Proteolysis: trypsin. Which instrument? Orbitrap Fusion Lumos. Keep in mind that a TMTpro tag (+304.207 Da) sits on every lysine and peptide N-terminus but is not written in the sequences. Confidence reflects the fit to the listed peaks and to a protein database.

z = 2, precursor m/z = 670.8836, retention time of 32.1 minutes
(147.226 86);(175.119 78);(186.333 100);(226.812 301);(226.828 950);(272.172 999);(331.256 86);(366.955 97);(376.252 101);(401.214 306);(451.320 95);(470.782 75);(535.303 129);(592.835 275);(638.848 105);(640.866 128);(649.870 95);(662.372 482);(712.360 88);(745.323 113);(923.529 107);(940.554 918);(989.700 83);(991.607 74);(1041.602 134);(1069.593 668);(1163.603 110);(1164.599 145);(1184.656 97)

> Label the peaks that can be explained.
175.12 y1, 272.17 y2, 401.21 y3, 712.36 y6, 376.25 b1, 940.55 b6, 470.78 b6++, 1069.59 b7, 535.30 b7++, 923.53 b6-NH3, 1041.60 a7, 662.37 precursor-NH3++

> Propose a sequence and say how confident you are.
1. APRPVDEPR: fairly confident, 95%

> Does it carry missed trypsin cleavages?
No, none.